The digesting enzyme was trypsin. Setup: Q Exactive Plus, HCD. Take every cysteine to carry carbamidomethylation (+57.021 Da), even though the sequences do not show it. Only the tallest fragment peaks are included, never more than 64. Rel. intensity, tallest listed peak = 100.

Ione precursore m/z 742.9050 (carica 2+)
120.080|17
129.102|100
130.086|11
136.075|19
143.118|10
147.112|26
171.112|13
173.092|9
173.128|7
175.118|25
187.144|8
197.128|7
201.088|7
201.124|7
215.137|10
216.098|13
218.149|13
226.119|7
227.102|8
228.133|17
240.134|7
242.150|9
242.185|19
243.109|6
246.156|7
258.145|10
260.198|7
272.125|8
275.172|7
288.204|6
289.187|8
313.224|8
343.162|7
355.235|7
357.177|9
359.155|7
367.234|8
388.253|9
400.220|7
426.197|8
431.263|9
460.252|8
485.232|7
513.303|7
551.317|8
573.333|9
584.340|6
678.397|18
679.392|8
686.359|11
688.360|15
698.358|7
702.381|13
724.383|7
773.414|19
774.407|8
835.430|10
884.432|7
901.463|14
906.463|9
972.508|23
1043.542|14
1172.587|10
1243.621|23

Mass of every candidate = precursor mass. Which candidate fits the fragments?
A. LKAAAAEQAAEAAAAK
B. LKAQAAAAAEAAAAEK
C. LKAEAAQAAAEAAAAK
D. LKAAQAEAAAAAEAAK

C
In terms of matched b and y ions, the counts are 10 for A, 6 for B, 16 for C and 10 for D.

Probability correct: 0.99
Ion assignments:
- y1-H2O, 129.102
- y1-NH3, 130.086
- y1, 147.112
- y2-NH3, 201.124
- y2, 218.149
- b2, 242.185
- internal-AEA, 272.125
- y3, 289.187
- b3, 313.224
- internal-AEAA, 343.162
- internal-KAEA, 400.220
- y5, 431.263
- b5, 513.303
- b6, 584.340
- y15++, 686.359
- y8, 702.381
- y9, 773.414
- y10-NH3, 884.432
- y10, 901.463
- y11, 972.508
- y12, 1043.542
- y13, 1172.587
- y14, 1243.621